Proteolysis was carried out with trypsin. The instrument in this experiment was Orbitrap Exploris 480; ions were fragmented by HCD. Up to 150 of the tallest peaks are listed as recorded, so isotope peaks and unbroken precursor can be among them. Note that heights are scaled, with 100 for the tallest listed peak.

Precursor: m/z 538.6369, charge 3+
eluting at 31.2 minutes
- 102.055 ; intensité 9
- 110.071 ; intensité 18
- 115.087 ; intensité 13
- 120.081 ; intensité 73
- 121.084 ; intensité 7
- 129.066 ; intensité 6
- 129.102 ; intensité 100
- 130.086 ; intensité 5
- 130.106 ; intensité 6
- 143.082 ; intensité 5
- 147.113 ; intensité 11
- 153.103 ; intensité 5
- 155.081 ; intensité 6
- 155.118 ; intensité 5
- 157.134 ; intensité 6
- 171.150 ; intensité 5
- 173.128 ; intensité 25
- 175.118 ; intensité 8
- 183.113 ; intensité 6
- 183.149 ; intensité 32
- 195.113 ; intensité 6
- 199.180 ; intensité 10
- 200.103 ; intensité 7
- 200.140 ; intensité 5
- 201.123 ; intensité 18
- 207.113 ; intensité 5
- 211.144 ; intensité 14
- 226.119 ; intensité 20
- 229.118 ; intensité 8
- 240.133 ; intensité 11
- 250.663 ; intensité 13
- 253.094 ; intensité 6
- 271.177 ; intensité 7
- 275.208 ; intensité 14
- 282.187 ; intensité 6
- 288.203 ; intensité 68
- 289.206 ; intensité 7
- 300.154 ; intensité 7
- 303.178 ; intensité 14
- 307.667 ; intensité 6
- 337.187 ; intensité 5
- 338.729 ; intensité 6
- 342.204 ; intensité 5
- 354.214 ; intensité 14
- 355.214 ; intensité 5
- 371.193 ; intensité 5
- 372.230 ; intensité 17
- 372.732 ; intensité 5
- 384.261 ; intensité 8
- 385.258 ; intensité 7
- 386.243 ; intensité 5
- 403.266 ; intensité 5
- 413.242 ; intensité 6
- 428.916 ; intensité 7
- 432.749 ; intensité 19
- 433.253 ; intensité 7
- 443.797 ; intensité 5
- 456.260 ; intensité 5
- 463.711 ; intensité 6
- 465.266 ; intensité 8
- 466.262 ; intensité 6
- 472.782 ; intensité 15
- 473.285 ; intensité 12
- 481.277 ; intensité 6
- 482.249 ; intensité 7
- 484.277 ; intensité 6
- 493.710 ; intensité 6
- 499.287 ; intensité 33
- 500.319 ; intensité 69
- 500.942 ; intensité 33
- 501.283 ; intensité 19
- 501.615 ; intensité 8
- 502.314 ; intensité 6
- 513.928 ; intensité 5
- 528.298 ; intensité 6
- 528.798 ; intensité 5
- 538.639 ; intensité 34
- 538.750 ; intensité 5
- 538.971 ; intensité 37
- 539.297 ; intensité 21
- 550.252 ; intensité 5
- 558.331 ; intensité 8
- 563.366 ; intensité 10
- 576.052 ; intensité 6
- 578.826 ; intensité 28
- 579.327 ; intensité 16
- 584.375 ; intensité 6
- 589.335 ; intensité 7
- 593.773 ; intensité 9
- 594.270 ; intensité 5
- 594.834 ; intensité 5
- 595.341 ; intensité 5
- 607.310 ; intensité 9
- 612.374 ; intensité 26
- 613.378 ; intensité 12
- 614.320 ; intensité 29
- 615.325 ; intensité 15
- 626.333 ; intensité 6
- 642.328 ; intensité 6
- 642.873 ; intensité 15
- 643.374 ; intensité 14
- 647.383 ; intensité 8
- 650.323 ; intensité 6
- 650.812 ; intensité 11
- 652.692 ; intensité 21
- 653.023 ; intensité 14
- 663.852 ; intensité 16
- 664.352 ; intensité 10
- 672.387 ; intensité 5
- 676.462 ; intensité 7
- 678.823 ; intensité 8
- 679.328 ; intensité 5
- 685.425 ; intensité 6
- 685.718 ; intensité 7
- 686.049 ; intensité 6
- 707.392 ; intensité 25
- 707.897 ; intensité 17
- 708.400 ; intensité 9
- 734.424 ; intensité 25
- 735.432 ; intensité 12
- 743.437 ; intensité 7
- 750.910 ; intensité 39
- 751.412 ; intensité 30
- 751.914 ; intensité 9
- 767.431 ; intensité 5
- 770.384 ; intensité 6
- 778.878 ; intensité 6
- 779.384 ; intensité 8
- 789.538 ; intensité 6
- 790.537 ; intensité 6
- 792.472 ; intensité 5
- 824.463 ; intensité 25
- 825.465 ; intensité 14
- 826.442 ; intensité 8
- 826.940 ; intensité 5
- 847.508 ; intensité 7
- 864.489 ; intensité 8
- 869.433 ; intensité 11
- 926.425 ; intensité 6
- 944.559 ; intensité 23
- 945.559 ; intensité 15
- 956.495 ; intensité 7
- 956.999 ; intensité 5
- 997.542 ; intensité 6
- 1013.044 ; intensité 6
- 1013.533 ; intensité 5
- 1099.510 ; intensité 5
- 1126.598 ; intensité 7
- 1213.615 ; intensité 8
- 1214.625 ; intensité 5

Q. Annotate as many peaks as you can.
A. imm E at 102.055, a2 at 173.128, y1 at 175.118, b2-H2O at 183.113, b2 at 201.123, y2-NH3 at 271.177, y2 at 288.203, y2+i at 289.206, int IAD at 300.154, int IADA at 371.193, y6^2 at 372.230, y6^2+i at 372.732, y11^3 at 428.916, y8-H2O^2 at 456.260, y8^2 at 465.266, y13^3 at 500.942, prec^3 at 538.639, prec^3+i at 538.971, y10^2 at 578.826, y10^2+i at 579.327, y11^2 at 642.873, y11^2+i at 643.374, b12^2 at 663.852, b12^2+i at 664.352, y12^2 at 707.392, y12^2+i at 707.897, y12^2+2i at 708.400, y13^2 at 750.910, y13^2+i at 751.412, y13^2+2i at 751.914

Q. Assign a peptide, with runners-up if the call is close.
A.
  ISEKNIADALRDIR | 0.99